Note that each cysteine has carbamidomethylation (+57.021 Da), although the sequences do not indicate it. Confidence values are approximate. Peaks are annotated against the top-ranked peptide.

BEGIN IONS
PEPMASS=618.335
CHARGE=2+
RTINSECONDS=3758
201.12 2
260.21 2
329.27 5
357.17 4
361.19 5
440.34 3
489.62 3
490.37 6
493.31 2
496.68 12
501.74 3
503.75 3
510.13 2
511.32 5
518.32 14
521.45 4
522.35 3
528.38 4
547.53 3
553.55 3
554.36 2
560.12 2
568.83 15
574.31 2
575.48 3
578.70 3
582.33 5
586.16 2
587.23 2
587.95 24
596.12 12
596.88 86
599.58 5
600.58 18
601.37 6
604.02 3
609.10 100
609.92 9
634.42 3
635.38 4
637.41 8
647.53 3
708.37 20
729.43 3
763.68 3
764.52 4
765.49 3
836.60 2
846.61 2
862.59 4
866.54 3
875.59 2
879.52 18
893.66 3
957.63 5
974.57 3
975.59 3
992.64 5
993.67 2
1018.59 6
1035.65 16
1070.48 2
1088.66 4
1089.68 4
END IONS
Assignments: y3 (361.19), y4 (490.37), y5 (637.41), y6 (708.37), y7 (879.52), y7^2 (440.34), y9 (1035.65), y9^2 (518.32), y10^2 (568.83), b2 (201.12), b5 (528.38), b6 (599.58), b8 (875.59), b9 (974.57), b10 (1089.68), y7-17 (862.59), y9-17 (1018.59), b5-17 (511.32), b6-17 (582.33), b7-17 (729.43), b9-17 (957.63), a4 (329.27), p-18^2 (609.10)
Leading candidate: VTGVK[Carbamyl]AFEVDK
Conf.: 90%
Alternatives: none found
Modifications: carbamylation on K5 | Formula: C55H90N14O18 | Theoretical neutral mass: 1234.6558 Da | Bonds covered: 9 of 10 | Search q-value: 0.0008 | Source protein: Uncharacterized protein YxkC (yxkC, P94356) | Organism: Bacillus subtilis

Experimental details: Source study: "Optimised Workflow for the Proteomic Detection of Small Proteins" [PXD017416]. Derived from Bacillus subtilis subsp. subtilis str. 168. Experimental condition: strain: 168 trp+; material: cells; extract: Lys-C digest; method: LTQ Orbitrap Elite, CID. The data were collected using CID fragmentation. The fragment scans are low resolution (about ±0.5 m/z).